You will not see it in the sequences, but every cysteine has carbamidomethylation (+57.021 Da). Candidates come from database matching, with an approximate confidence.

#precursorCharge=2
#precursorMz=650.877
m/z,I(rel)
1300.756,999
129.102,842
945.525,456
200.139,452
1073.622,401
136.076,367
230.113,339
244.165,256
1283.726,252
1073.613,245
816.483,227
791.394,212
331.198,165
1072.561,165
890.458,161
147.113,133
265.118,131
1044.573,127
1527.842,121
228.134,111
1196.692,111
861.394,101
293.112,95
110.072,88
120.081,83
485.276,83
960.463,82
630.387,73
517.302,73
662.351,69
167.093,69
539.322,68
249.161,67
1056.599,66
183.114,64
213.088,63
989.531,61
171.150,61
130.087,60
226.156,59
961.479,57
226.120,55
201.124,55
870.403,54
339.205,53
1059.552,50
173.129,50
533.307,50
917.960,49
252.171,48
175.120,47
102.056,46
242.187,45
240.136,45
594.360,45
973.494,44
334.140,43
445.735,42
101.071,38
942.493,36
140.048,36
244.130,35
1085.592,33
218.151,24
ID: NLKESVLSVSPK - 99%
Formula: C57H101N15O19; Matched intensity: 52%; From protein: (S)-3-amino-2-methylpropionate transaminase (NEMVEDRAFT_v1g227385, A7SPT6); Precursor neutral mass: 1299.739 Da
Assignments: 147.11: y1; 244.17: y2; 331.20: y3; 517.30: y5; 630.39: y6; 816.48: y8; 945.53: y9; 1073.62: y10; 228.13: b2; 485.28: b4; 129.10: y1-H2O; 130.09: y1-NH3; 226.16: y2-H2O; 1056.60: y10-NH3; 339.21: b3-NH3; 200.14: a2; 1300.76: precursor; 102.06: imm E

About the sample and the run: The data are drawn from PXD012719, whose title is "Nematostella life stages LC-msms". Sample organism: Nematostella vectensis. Proteolysis was carried out with trypsin. Acquired on Q Exactive. Fragments with a clear isotope pattern were recalculated as singly charged ions.